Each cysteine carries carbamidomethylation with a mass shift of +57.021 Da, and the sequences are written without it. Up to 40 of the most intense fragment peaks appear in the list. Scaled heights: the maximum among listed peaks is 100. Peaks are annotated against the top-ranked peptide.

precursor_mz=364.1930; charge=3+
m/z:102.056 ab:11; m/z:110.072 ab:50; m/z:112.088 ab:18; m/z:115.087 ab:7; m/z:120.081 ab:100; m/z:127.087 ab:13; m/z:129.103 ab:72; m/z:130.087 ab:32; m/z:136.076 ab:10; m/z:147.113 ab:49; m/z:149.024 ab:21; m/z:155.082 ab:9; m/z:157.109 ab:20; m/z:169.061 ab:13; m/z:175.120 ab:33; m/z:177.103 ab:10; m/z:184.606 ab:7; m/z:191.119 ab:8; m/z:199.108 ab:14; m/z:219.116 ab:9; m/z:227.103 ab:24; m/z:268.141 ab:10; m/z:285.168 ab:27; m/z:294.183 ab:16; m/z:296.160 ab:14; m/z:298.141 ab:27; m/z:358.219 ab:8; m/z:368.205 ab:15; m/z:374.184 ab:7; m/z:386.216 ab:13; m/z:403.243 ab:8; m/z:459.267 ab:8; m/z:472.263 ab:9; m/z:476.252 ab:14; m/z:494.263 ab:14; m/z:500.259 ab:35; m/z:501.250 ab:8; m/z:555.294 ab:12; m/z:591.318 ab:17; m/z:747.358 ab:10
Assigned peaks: 120.081 [F immonium], 129.103 [y1-H2O], 147.113 [y1], 500.259 [b4], 130.087 [y1-NH3], 298.141 [int PEA], 285.168 [b2], 227.103 [int PE], 112.088 [R-NH3 immonium], 591.318 [y5], 294.183 [y2], 368.205 [b3-H2O], 494.263 [y4], 199.108 [int PE-CO], 476.252 [y4-H2O], 296.160 [y5++], 386.216 [b3], 102.056 [E immonium], 268.141 [b2-NH3], 472.263 [a4], 358.219 [a3], 184.606 [b3-H2O++]
Best hit: RQTNPEAFK
Posterior probability: 0.99
Monoisotopic mass: 1089.5567 Da; Share of listed intensity explained: 68%; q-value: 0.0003; Protein: Mitochondrial carrier protein (NCU03561, Q1K4V9); Taxon: Neurospora crassa; Observed mass: 1089.557 Da; Order taken from the database: R1-Q2, E6-A7

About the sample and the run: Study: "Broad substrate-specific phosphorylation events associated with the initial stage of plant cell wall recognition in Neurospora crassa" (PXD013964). This sample is of Neurospora crassa origin. The sample: strain: FGSC 2489; genotype: wild type; medium: Vogel's salts, pre-grown on 2% sucrose; treatment: cellobiose; dose: 0.5%; time: 2 minute. enzyme=trypsin. What were the spectra measured on? Q Exactive.